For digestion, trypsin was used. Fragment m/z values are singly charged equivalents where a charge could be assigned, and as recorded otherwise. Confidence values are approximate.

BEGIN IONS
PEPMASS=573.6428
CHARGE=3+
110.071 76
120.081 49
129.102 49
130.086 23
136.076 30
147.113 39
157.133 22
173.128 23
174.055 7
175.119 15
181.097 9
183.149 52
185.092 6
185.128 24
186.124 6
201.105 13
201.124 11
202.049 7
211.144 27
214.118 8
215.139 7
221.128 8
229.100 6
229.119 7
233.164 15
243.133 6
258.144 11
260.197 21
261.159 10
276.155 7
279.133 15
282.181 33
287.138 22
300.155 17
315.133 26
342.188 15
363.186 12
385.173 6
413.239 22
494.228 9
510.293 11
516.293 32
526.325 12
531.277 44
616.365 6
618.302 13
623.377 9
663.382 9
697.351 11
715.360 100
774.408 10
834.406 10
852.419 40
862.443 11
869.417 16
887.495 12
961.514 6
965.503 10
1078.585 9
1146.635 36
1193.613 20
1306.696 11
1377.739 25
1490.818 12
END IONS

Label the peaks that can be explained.
110.071 imm(H); 129.102 y1-H2O; 130.086 y1-NH3; 147.113 y1; 157.133 internal-LA-CO; 183.149 internal-PL-CO; 185.092 internal-PS; 185.128 internal-LA; 201.105 a2; 201.124 internal-ID-CO; 211.144 internal-PL; 229.100 b2; 229.119 internal-ID; 258.144 y2-H2O; 276.155 y2; 282.181 internal-PLA; 300.155 internal-AID; 363.186 y3; 385.173 internal-PASE; 413.239 internal-LAID; 510.293 internal-PLAID; 531.277 y5; 618.302 y6; 623.377 internal-PLAIDL; 697.351 y7-H2O; 715.360 y7; 834.406 y8-H2O; 852.419 y8; 965.503 y9; 1078.585 y10; 1193.613 y11; 1306.696 y12; 1377.739 y13; 1490.818 y14

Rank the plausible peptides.
MPLAIDLLHPSPASEK [99%]

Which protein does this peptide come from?
40S ribosomal protein S27 (LOC118278112, Q962Q3, Spodoptera frugiperda), residues 1 to 16.